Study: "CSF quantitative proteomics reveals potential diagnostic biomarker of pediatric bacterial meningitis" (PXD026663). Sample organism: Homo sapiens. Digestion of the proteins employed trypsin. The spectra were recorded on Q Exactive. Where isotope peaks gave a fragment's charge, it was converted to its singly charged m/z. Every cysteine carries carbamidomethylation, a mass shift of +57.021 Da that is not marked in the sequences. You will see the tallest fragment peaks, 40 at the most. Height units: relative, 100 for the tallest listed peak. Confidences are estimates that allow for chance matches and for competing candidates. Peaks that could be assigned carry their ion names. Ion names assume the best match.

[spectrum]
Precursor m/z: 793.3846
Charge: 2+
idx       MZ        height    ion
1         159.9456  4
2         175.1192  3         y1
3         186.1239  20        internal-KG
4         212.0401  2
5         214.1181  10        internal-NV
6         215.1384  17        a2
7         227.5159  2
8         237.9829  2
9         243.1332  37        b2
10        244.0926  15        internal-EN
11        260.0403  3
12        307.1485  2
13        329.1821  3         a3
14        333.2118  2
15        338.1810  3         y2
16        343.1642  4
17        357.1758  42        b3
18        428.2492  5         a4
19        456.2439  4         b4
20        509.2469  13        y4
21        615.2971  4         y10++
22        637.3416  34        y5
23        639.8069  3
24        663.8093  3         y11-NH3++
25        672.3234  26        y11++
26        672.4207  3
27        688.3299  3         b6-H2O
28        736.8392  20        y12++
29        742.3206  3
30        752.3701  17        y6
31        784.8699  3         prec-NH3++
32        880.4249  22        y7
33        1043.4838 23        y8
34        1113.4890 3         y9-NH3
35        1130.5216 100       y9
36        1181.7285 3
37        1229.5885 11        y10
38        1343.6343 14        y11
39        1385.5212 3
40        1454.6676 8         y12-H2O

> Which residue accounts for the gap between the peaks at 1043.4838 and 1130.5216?
Here the gap is 87.0378, a match for serine (S) with its residue mass of 87.0320.

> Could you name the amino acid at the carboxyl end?
Arginine [R].

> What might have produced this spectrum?
IENVSYQDKGNYR (confidence 0.99)

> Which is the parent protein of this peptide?
Neural cell adhesion molecule L1-like protein (CHL1, O00533), residues 297 to 309.

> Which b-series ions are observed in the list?
b2, b3 and b4.

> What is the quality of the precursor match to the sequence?
theoretical_mz=793.3839; error=+0.9 ppm.